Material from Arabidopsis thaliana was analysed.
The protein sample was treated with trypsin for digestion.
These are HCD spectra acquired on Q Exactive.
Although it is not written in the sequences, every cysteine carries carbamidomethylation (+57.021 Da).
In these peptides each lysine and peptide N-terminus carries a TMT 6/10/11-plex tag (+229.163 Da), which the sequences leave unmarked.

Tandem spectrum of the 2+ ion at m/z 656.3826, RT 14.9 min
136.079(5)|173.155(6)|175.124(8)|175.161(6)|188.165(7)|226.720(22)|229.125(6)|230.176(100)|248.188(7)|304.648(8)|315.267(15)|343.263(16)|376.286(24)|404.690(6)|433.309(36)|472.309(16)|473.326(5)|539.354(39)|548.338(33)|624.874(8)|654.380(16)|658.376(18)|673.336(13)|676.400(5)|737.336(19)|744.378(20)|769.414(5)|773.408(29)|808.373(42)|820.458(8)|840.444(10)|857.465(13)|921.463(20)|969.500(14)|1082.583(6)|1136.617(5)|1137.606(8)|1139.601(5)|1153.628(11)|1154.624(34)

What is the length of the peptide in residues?
Its length is 7 residues.

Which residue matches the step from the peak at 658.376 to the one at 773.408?
The observed gap, 115.032, agrees with the residue mass of aspartate (D), 115.027.

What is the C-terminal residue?
It is lysine (K).

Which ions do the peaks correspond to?
376.286 = y1 +K, 539.354 = y2 +Y, 654.380 = y3 +D, 769.414 = y4 +D, 840.444 = y5 +A, 969.500 = y6 +E, 343.263 = b1 +I, 472.309 = b2 +E, 658.376 = b4 +AD, 773.408 = b5 +D, 315.267 = a1, 136.079 = Y immonium, 230.176 = whole tag

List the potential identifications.
1) IEADDYK, 90%